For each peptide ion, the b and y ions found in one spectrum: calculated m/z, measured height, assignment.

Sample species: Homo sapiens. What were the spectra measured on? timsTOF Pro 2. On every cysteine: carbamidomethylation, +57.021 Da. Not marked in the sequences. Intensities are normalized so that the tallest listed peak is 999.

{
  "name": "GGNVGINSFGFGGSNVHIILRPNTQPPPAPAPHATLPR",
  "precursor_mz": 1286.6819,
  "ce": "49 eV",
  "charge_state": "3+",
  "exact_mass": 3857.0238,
  "mz_values": [347.703, 385.183, 612.310, 699.342, 791.452, 857.918, 959.524, 959.542, 1197.679, 1269.154, 1506.818],
  "intensity_values": [108, 108, 626, 770, 409, 108, 698, 939, 602, 855, 999],
  "ann": ["y6 2+", "b5", "b7", "b8", "y7", "b18 2+", "y18 2+", "y9", "y22 2+", "b25 2+", "y29 2+"]
}

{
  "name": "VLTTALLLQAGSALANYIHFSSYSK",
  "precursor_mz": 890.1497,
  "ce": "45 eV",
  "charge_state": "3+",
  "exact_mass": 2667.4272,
  "mz_values": [234.145, 286.140, 314.207, 397.208, 415.255, 484.240, 486.292, 571.272, 599.376, 658.817, 712.460, 718.341, 750.878, 794.394, 822.904, 825.544, 855.400, 858.423, 922.452, 968.484, 978.994, 1024.640, 1035.536, 1092.078, 1093.104, 1127.597, 1131.547, 1245.590, 1316.627, 1429.711, 1587.780],
  "intensity_values": [743, 603, 530, 420, 402, 500, 493, 548, 883, 548, 621, 353, 664, 536, 512, 426, 469, 585, 786, 299, 487, 901, 999, 451, 286, 408, 268, 219, 256, 128, 311],
  "ann": ["y2", "y5 2+", "b3", "y3", "b4", "y4", "b5", "y5", "b6", "y11 2+", "b7", "y6", "y13 2+", "y14 2+", "y15 2+", "b8", "y7", "y16 2+", "y17 2+", "y8", "y18 2+", "b10", "y19 2+", "y20 2+", "b21 2+", "y21 2+", "y9", "y10", "y11", "y12", "y14"]
}

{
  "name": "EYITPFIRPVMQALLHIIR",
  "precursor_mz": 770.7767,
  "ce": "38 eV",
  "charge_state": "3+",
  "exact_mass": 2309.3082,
  "mz_values": [293.113, 382.761, 401.287, 406.197, 507.245, 538.346, 597.363, 645.889, 651.430, 723.940, 764.514, 780.482, 835.551, 854.016, 902.543, 953.066, 963.610, 1009.608, 1094.650, 1216.672, 1290.771],
  "intensity_values": [680, 481, 171, 208, 708, 402, 236, 426, 324, 449, 278, 356, 426, 278, 999, 684, 273, 333, 199, 180, 282],
  "ann": ["b2", "y6 2+", "y3", "b3", "b4", "y4", "y10 2+", "y11 2+", "y5", "y12 2+", "y6", "y13 2+", "y7", "y14 2+", "y15 2+", "y16 2+", "y8", "y17 2+", "y9", "b10", "y11"]
}

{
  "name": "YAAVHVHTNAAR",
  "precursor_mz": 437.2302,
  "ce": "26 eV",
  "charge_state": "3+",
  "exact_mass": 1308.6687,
  "mz_values": [317.193, 431.236, 453.239, 502.773, 532.284, 538.291, 573.810, 641.341, 669.343, 768.411, 778.399, 905.470, 1004.538, 1075.576],
  "intensity_values": [253, 340, 664, 273, 262, 625, 999, 56, 529, 608, 262, 155, 34, 270],
  "ann": ["y3", "y4", "y8 2+", "y9 2+", "y5", "y10 2+", "y11 2+", "b6", "y6", "y7", "b7", "y8", "y9", "y10"]
}

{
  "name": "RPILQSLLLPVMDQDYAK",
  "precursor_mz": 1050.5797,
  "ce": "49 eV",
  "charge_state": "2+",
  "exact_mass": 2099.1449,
  "mz_values": [381.213, 480.329, 496.240, 608.388, 624.299, 695.420, 808.504, 870.366, 921.588, 1034.672, 1066.487, 1179.571, 1230.793],
  "intensity_values": [548, 540, 572, 798, 596, 741, 999, 709, 604, 210, 942, 475, 169],
  "ann": ["y3", "b4", "y4", "b5", "y5", "b6", "b7", "y7", "b8", "b9", "y9", "y10", "b11"]
}

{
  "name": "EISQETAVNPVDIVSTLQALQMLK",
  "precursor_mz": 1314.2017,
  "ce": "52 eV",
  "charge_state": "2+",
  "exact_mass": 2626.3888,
  "mz_values": [458.225, 519.296, 587.267, 703.417, 759.352, 831.476, 858.420, 944.560, 972.463, 1045.607, 1132.639, 1168.584, 1396.695],
  "intensity_values": [659, 617, 786, 829, 659, 106, 489, 638, 584, 701, 999, 404, 584],
  "ann": ["b4", "y4", "b5", "y6", "b7", "y7", "b8", "y8", "b9", "y9", "y10", "b11", "b13"]
}

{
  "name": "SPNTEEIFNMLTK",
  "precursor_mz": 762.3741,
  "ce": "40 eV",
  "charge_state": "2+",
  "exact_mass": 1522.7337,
  "mz_values": [248.160, 299.135, 361.245, 400.183, 492.285, 529.225, 606.328, 658.268, 753.396, 771.352, 866.480, 918.420, 995.523, 1032.463, 1124.566, 1225.613, 1276.588, 1339.656],
  "intensity_values": [999, 509, 797, 509, 634, 442, 643, 913, 999, 451, 701, 442, 586, 692, 413, 480, 596, 663],
  "ann": ["y2", "b3", "y3", "b4", "y4", "b5", "y5", "b6", "y6", "b7", "y7", "b8", "y8", "b9", "y9", "y10", "b11", "y11"]
}

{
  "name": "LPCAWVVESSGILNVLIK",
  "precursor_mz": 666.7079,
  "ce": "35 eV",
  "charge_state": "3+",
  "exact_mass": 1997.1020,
  "mz_values": [373.281, 442.212, 472.349, 586.392, 628.291, 699.476, 727.360, 812.560, 826.428, 869.582, 955.471, 956.614, 1042.503, 1043.646, 1186.556, 1271.757, 1625.836],
  "intensity_values": [476, 589, 428, 476, 345, 660, 999, 54, 791, 470, 452, 672, 214, 987, 178, 268, 54],
  "ann": ["y3", "b4", "y4", "y5", "b5", "y6", "b6", "y7", "b7", "y8", "b8", "y9", "b9", "y10", "b11", "y12", "b15"]
}

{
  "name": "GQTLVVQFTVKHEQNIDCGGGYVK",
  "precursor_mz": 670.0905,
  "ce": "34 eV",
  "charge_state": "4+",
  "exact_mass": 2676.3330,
  "mz_values": [287.135, 428.187, 466.266, 523.287, 580.309, 670.301, 734.401, 740.340, 802.878, 852.412, 855.367, 855.452, 902.936, 968.451, 976.470, 1040.500, 1082.494, 1090.034, 1139.568, 1210.552],
  "intensity_values": [253, 641, 55, 345, 148, 358, 345, 290, 611, 339, 481, 247, 611, 487, 999, 586, 345, 567, 327, 351],
  "ann": ["b3", "y8 2+", "y4", "y5", "y6", "y12 2+", "b13 2+", "y7", "y14 2+", "y15 2+", "y8", "b15 2+", "y16 2+", "y9", "y17 2+", "y18 2+", "y10", "y19 2+", "y20 2+", "y11"]
}

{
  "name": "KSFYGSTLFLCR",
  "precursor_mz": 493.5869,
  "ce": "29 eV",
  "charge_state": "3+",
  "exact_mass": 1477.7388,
  "mz_values": [335.150, 354.697, 363.203, 448.234, 526.266, 583.287, 595.302, 670.320, 708.386, 771.367, 809.434, 884.451, 896.466],
  "intensity_values": [401, 394, 288, 216, 337, 185, 999, 382, 102, 689, 83, 227, 144],
  "ann": ["y2", "y5 2+", "b3", "y3", "b4", "b5", "y4", "b6", "y5", "b7", "y6", "b8", "y7"]
}

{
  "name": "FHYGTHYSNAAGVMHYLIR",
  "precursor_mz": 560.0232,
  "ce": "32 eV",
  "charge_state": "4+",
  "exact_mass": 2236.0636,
  "mz_values": [285.135, 351.208, 401.287, 494.773, 564.350, 565.811, 589.754, 606.267, 653.784, 701.409, 743.326, 832.450, 895.444, 931.518, 988.540, 1059.577, 1306.560],
  "intensity_values": [697, 999, 751, 751, 356, 689, 465, 589, 457, 333, 558, 805, 767, 480, 410, 426, 178],
  "ann": ["b2", "y5 2+", "y3", "y8 2+", "y4", "y10 2+", "b10 2+", "b5", "b12 2+", "y5", "b6", "y6", "y16 2+", "y7", "y8", "y9", "b12"]
}

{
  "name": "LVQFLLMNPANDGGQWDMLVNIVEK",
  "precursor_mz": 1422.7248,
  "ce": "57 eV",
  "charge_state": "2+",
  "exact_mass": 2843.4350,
  "mz_values": [488.287, 601.371, 602.351, 701.419, 714.455, 814.503, 845.495, 959.538, 1056.591, 1060.571, 1246.650, 1413.719, 1488.752, 1603.778],
  "intensity_values": [945, 569, 999, 655, 236, 774, 494, 795, 97, 322, 97, 97, 591, 204],
  "ann": ["b4", "b5", "y5", "y6", "b6", "y7", "b7", "b8", "b9", "y9", "y10", "b13", "y13", "y14"]
}

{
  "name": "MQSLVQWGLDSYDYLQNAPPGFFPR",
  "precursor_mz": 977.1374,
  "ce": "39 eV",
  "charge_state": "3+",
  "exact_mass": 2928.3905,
  "mz_values": [559.291, 565.791, 687.349, 720.383, 817.436, 888.473, 930.450, 1002.516, 1130.574, 1408.657],
  "intensity_values": [362, 730, 331, 264, 688, 999, 575, 533, 368, 378],
  "ann": ["b5", "y10 2+", "b6", "y6", "y7", "y8", "b8", "y9", "y10", "b12"]
}